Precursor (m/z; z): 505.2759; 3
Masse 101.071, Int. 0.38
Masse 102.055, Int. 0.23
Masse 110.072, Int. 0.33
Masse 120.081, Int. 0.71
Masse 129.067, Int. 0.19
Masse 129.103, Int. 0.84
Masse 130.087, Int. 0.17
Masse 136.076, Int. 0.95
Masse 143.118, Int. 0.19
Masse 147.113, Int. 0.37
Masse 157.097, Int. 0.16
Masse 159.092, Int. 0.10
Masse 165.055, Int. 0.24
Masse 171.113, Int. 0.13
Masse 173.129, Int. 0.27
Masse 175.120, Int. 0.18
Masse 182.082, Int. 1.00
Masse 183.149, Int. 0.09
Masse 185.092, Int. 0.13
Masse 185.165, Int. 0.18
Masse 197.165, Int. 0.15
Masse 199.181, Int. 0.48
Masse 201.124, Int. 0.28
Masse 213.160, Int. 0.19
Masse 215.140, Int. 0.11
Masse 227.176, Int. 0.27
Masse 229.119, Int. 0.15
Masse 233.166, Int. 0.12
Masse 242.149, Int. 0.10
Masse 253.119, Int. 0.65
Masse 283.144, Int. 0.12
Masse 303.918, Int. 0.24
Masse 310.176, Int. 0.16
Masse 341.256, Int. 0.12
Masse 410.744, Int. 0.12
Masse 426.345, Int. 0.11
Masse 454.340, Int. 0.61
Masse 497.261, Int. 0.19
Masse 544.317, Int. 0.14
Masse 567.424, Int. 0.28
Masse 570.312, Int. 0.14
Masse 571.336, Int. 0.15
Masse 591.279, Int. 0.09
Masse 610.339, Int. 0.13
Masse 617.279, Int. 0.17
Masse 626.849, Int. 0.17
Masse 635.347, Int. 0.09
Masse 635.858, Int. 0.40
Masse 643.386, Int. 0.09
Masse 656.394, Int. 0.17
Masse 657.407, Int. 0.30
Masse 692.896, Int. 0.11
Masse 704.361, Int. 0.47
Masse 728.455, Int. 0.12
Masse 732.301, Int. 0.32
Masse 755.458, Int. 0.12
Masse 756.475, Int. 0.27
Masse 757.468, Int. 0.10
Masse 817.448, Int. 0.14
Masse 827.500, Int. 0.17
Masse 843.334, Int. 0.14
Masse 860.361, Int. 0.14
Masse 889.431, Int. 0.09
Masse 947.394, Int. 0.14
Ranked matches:
1. KLVILSQDC[+57.0215]FYK, 0.99
Modified residues: carbamidomethylation on C9 | Monoisotopic mass: 1512.8010 Da | Precursor mass error: +3.2 ppm | Share of listed intensity explained: 36% | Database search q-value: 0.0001 | Source protein: Uridine-cytidine kinase 1 (Uck1, P52623) | Residues: 58-69 | Protein's organism: Mus musculus | Order taken from the database: K1-V3, C9-F10
Peak assignments:
Masse 101.071, Int. 0.38 <imm(Q)>
Masse 102.055, Int. 0.23 <?>
Masse 110.072, Int. 0.33 <?>
Masse 120.081, Int. 0.71 <imm(F)>
Masse 129.067, Int. 0.19 <?>
Masse 129.103, Int. 0.84 <y1-H2O>
Masse 130.087, Int. 0.17 <y1-NH3>
Masse 136.076, Int. 0.95 <imm(Y)>
Masse 143.118, Int. 0.19 <?>
Masse 147.113, Int. 0.37 <y1>
Masse 157.097, Int. 0.16 <?>
Masse 159.092, Int. 0.10 <?>
Masse 165.055, Int. 0.24 <?>
Masse 171.113, Int. 0.13 <?>
Masse 173.129, Int. 0.27 <?>
Masse 175.120, Int. 0.18 <?>
Masse 182.082, Int. 1.00 <?>
Masse 183.149, Int. 0.09 <?>
Masse 185.092, Int. 0.13 <?>
Masse 185.165, Int. 0.18 <?>
Masse 197.165, Int. 0.15 <?>
Masse 199.181, Int. 0.48 <?>
Masse 201.124, Int. 0.28 <?>
Masse 213.160, Int. 0.19 <?>
Masse 215.140, Int. 0.11 <?>
Masse 227.176, Int. 0.27 <?>
Masse 229.119, Int. 0.15 <?>
Masse 233.166, Int. 0.12 <?>
Masse 242.149, Int. 0.10 <?>
Masse 253.119, Int. 0.65 <?>
Masse 283.144, Int. 0.12 <?>
Masse 303.918, Int. 0.24 <?>
Masse 310.176, Int. 0.16 <y2>
Masse 341.256, Int. 0.12 <b3>
Masse 410.744, Int. 0.12 <?>
Masse 426.345, Int. 0.11 <a4>
Masse 454.340, Int. 0.61 <b4>
Masse 497.261, Int. 0.19 <?>
Masse 544.317, Int. 0.14 <?>
Masse 567.424, Int. 0.28 <b5>
Masse 570.312, Int. 0.14 <?>
Masse 571.336, Int. 0.15 <?>
Masse 591.279, Int. 0.09 <?>
Masse 610.339, Int. 0.13 <?>
Masse 617.279, Int. 0.17 <y4>
Masse 626.849, Int. 0.17 <?>
Masse 635.347, Int. 0.09 <?>
Masse 635.858, Int. 0.40 <?>
Masse 643.386, Int. 0.09 <?>
Masse 656.394, Int. 0.17 <?>
Masse 657.407, Int. 0.30 <?>
Masse 692.896, Int. 0.11 <?>
Masse 704.361, Int. 0.47 <?>
Masse 728.455, Int. 0.12 <?>
Masse 732.301, Int. 0.32 <y5>
Masse 755.458, Int. 0.12 <?>
Masse 756.475, Int. 0.27 <?>
Masse 757.468, Int. 0.10 <?>
Masse 817.448, Int. 0.14 <?>
Masse 827.500, Int. 0.17 <?>
Masse 843.334, Int. 0.14 <y6-NH3>
Masse 860.361, Int. 0.14 <y6>
Masse 889.431, Int. 0.09 <?>
Masse 947.394, Int. 0.14 <y7>

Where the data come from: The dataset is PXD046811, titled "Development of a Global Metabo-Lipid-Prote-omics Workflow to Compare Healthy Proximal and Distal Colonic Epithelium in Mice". The sample analysed here came from Mus musculus. Experimental condition: genotype: wild type; health: healthy. Protease used: trypsin. Run on Q Exactive HF-X, fragmented with HCD.